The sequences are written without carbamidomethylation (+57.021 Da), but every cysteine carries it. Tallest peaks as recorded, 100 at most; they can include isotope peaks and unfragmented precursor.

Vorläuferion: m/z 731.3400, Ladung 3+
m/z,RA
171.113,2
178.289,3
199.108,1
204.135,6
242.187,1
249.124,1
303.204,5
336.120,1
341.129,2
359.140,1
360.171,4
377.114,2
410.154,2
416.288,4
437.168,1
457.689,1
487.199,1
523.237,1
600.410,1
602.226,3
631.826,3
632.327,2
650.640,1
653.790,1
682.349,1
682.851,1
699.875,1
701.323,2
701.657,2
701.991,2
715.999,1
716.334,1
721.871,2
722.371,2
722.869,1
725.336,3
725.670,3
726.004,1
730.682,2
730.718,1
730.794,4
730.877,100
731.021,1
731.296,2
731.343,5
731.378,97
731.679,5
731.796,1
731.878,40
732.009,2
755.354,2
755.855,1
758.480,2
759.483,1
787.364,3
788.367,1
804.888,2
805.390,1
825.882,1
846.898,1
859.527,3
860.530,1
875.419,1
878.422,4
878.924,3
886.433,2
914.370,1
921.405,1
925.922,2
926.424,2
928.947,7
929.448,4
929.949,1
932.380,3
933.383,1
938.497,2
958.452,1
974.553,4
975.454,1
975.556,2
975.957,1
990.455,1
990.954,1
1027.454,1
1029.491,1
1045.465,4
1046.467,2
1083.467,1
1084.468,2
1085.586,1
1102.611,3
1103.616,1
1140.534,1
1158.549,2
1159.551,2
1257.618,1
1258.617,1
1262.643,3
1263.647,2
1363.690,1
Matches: {"DGYTFVSHQQE(me)VGTGYFDK": "40%", "something unlisted": "60%"}
Precursor neutral mass: 2190.998 Da
Assignments: y7 at 787.364, y8 at 886.433, y9 at 1029.491, y13^2+ at 755.354, y14^2+ at 804.888, y15^2+ at 878.422, y16^2+ at 928.947, b3 at 336.120, b4 at 437.168, b11^2+ at 653.790, y10-17 at 1140.534, precursor-18^3+ at 725.336, precursor^3+ at 731.343, precursor-18^3+ isotope at 725.670, precursor-18^3+ 2nd isotope at 726.004, precursor^3+ isotope at 731.679, precursor^3+ 2nd isotope at 732.009, y13^2+ isotope at 755.855, y7 isotope at 788.367, y14^2+ isotope at 805.390, y15^2+ isotope at 878.924, y16^2+ isotope at 929.448, y16^2+ 2nd isotope at 929.949

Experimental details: The sample comes from Escherichia coli. Experimental condition: fraction: peptide SEC fraction 9. Peptides were generated by digestion with trypsin. Tandem mass spectra were obtained on Orbitrap Fusion Lumos by means of HCD fragmentation.